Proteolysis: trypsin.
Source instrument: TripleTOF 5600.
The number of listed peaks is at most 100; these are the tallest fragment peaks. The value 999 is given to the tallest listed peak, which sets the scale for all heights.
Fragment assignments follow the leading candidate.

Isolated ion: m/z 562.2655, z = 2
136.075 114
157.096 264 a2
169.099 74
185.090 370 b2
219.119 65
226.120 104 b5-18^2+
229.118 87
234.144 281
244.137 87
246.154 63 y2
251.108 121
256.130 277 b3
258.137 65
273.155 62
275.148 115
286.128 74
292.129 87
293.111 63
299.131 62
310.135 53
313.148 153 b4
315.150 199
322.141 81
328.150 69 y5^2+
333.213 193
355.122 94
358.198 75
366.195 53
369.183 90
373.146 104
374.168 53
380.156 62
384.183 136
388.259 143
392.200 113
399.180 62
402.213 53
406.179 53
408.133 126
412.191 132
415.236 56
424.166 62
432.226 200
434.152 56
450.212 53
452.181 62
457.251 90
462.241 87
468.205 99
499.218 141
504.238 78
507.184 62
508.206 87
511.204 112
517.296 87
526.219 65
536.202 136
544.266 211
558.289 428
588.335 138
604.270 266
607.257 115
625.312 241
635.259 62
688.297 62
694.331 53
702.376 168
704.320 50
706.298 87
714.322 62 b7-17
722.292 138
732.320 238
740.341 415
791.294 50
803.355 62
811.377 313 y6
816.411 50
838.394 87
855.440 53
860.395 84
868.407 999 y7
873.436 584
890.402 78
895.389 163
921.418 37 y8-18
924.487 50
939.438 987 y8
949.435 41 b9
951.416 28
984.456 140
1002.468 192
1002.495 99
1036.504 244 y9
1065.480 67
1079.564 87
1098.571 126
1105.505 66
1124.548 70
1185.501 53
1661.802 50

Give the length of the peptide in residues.
It has 10 residues.

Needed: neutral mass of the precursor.
1122.516 Da, where the mass equals 2 times (m/z − 1.00728).

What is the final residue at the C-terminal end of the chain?
That is arginine (R).

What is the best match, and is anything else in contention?
SPAGRDFM[+15.9949]AR
Certainty: high, 90%
Close rivals: none